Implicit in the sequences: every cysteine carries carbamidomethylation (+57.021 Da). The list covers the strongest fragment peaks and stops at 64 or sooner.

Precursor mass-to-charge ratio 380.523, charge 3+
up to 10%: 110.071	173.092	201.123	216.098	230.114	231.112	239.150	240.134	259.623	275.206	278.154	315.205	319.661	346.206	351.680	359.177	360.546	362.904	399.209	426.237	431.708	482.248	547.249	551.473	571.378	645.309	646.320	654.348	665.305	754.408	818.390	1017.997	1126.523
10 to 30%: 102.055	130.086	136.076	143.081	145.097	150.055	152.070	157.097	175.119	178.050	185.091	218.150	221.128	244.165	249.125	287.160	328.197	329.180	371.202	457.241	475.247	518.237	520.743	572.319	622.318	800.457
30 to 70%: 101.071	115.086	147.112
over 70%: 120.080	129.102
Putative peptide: VRDM[Oxidation]FEQAK
Est. probability: 99%
Matched intensity: 51% | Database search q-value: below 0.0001 | Order not fixed by the main ion series: R2-D3
Peak identities: 129.102 = y1-18 | 120.080 = b2-17(2+) | 101.071 = imm. Q | 147.112 = y1 | 371.202 = b3 | 518.237 = b4 | 102.055 = imm. E | 457.241 = y4-18 | 218.150 = y2 | 130.086 = y1-17 | 475.247 = y4 | 329.180 = y3-17 | 328.197 = y3-18 | 622.318 = y5 | 520.743 = y8(2+) | 665.305 = b5 | 239.150 = b2-17 | 346.206 = y3 | 201.123 = y2-17 | 259.623 = b4(2+)

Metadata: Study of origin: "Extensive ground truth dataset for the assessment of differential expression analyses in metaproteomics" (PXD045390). FASP (pure cultures, matrix 1) or S-Trap (matrices 2, 3) lysis and tryptic digestion, C18 desalting; peptides mixed at defined ratios; 1 µg on 75 cm C18 nanoLC, 140 min gradient, Orbitrap Exploris 480 DDA top15. Proteins were subjected to digestion with trypsin. Peptides were fragmented with HCD and the spectra were recorded on Orbitrap Exploris 480.